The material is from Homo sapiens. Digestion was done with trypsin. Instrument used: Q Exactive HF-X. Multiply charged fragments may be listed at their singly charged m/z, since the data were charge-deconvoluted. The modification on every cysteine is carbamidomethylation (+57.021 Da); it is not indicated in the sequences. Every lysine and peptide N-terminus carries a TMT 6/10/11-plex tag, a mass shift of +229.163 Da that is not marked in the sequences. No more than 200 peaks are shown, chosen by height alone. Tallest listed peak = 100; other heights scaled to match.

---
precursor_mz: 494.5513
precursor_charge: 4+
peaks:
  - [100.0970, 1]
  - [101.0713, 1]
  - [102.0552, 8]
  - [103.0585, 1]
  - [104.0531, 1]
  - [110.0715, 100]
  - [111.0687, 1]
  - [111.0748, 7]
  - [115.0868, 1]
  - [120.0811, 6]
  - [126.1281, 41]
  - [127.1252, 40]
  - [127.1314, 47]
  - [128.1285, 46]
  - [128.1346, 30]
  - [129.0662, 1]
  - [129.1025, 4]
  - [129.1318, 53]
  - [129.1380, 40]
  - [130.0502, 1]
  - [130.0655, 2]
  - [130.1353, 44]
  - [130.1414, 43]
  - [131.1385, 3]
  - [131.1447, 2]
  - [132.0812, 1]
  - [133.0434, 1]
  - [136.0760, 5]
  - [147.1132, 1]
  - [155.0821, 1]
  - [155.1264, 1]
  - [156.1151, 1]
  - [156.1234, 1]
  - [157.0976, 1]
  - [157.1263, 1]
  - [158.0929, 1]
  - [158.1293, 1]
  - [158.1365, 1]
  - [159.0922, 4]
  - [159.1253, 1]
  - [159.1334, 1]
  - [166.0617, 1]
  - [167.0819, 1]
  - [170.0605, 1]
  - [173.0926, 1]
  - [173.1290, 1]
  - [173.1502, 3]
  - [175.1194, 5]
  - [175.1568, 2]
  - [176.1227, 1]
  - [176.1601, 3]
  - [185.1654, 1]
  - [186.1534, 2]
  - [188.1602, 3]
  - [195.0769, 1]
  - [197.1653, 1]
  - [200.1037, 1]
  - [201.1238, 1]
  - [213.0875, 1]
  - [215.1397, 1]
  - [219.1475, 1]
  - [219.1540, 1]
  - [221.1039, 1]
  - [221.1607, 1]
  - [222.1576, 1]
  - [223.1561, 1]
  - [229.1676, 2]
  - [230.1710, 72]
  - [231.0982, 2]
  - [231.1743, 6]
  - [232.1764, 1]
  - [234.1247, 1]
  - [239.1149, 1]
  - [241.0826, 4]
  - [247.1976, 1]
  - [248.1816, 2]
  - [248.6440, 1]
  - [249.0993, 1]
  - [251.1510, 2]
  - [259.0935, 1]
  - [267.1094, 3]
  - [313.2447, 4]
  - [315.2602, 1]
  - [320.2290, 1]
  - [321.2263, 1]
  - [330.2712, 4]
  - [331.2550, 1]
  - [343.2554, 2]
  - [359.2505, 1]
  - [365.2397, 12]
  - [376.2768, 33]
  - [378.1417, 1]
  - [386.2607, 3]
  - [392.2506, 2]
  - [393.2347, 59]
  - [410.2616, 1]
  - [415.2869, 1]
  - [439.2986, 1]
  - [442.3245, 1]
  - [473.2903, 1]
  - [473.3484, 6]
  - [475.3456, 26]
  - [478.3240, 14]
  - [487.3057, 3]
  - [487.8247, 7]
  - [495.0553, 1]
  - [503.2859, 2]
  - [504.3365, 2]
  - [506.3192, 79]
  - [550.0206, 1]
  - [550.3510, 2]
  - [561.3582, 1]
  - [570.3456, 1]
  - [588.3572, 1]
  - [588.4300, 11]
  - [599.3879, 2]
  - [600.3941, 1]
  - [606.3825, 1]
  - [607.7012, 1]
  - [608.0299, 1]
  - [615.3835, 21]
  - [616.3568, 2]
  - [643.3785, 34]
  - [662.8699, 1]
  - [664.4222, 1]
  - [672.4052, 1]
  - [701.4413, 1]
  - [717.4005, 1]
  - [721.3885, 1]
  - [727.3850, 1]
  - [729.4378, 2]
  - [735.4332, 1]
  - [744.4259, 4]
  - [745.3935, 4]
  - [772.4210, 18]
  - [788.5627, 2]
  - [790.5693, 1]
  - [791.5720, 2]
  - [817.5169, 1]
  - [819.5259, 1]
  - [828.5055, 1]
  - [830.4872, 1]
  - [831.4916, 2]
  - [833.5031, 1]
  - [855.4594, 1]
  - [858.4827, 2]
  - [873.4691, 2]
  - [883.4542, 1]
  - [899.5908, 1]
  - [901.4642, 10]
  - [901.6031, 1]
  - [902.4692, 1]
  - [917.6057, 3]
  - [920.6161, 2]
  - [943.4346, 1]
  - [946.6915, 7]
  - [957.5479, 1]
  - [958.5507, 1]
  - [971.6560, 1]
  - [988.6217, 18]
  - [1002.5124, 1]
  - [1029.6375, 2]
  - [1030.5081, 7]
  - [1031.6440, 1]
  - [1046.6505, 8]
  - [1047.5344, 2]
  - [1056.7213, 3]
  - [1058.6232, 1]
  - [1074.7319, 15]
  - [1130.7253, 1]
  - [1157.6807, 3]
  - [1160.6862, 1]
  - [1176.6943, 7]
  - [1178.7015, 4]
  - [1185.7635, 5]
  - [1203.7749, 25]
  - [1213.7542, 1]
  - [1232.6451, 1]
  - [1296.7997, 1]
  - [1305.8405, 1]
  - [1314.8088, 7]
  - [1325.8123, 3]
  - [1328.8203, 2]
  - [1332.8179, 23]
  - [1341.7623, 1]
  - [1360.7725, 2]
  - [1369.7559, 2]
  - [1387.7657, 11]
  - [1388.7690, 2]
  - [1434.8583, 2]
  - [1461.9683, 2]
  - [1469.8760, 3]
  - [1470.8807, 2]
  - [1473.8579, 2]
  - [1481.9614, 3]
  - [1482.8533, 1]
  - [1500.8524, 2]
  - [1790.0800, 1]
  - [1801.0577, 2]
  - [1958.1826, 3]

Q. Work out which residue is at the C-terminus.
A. K (lysine).

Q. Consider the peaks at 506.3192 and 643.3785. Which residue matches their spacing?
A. The step is 137.0593; histidine (H) has residue mass 137.0589 and matches it.

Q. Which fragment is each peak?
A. 376.2768 y1 +K, 475.3456 y2 +V, 588.4300 y3 +I, 473.3484 y4++ +K, 1074.7319 y5 +E, 1203.7749 y6 +E, 1332.8179 y7 +E, 1469.8760 y8 +H, 393.2347 b1 +Y, 506.3192 b2 +L, 643.3785 b3 +H, 772.4210 b4 +E, 901.4642 b5 +E, 1030.5081 b6 +E, 1387.7657 b7 +K, 1500.8524 b8 +I, 359.2505 y1-NH3, 1056.7213 y5-H2O, 1185.7635 y6-H2O, 1314.8088 y7-H2O, 883.4542 b5-H2O, 1369.7559 b7-H2O, 1482.8533 b8-H2O, 365.2397 a1, 478.3240 a2, 615.3835 a3, 744.4259 a4, 873.4691 a5, 1002.5124 a6, 223.1561 int(LH-CO), 231.0982 int(EE-CO), 239.1149 int(HE-CO), 241.0826 int(EE-H2O), 249.0993 int(HE-H2O), 251.1510 int(LH), 259.0935 int(EE), 267.1094 int(HE), 487.3057 int(EK), 600.3941 int(EKI), 616.3568 int(EEK), 729.4378 int(EEKI), 745.3935 int(EEEK), 102.0552 imm E, 110.0715 imm H, 136.0760 imm Y, 230.1710 tag ion, 126.1281 reporter ion, 127.1252 reporter ion, 127.1314 reporter ion, 128.1285 reporter ion, 128.1346 reporter ion, 129.1318 reporter ion, 129.1380 reporter ion, 130.1353 reporter ion, 130.1414 reporter ion, 131.1385 reporter ion, 131.1447 reporter ion, 103.0585 imm E isotope, 111.0748 imm H isotope, 231.1743 tag ion isotope, 232.1764 tag ion 2nd isotope, 902.4692 b5 isotope, 1388.7690 b7 isotope, 1470.8807 y8 isotope

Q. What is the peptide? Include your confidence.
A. YLHEEEKIVK (confidence 99%)